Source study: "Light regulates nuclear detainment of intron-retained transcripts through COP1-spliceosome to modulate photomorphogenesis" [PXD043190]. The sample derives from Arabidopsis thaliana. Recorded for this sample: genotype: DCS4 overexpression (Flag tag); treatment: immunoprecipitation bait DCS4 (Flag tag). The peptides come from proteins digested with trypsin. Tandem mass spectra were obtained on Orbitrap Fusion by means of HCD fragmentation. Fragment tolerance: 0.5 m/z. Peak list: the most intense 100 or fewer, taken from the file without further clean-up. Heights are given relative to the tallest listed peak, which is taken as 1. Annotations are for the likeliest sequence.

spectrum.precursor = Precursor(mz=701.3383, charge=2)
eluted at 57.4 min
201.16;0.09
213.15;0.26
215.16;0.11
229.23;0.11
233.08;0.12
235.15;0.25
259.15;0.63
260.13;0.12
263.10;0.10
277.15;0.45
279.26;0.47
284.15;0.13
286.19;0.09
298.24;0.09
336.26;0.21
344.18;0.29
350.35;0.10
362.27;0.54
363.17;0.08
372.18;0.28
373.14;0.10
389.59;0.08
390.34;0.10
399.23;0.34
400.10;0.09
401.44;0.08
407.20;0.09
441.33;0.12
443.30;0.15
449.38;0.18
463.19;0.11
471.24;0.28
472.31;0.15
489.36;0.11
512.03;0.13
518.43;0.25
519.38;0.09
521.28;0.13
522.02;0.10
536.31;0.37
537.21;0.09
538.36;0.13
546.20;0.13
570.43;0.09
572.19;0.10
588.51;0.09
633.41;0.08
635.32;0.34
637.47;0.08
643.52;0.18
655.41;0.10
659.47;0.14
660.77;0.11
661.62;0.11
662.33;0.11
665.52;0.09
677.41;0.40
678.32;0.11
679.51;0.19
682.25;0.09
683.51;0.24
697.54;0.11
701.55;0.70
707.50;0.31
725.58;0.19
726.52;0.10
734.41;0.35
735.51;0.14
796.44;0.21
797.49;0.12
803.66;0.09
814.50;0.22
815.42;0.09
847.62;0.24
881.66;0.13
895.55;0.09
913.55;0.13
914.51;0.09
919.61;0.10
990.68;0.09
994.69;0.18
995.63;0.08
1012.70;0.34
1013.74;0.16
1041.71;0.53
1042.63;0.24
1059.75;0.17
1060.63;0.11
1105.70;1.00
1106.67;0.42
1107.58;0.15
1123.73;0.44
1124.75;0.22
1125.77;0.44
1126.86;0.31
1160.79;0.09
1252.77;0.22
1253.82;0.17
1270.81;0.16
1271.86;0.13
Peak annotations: b2-18 (259.15); b2 (277.15); y2 (279.26); a3 (362.27); b3-18 (372.18); b3-18 13C (373.14); b3 (390.34); b4-18 (471.24); b4 (489.36); b5-18 (570.43); b5 (588.51); y6 (677.41); y6 13C (678.32); b6-18 (707.50); b6 (725.58); b6 13C (726.52); y7 (814.50); y7 13C (815.42); y8 (913.55); y8 13C (914.51); b8-18 (919.61); b9-18 (990.68); y9 (1012.70); y9 13C (1013.74); b10-18 (1105.70); b10-18 13C (1106.67); b10 (1123.73); b10 13C (1124.75); y10 (1125.77); y10 13C (1126.86); b11-18 (1252.77); b11-18 13C (1253.82); b11 (1270.81); b11 13C (1271.86)
Best hit: EM(ox)IVVHPDADFL
Estimated probability: 99%
Other possibilities: none in contention
Molecular formula: C63H96N14O20S; Precursor error: -1.8 ppm; Bonds covered: 7 of 11; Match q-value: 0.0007; Observed mass: 1400.662 Da; Termini: one end was not made by the enzyme; Residues whose order the peaks leave open: E1-M2, P7-D10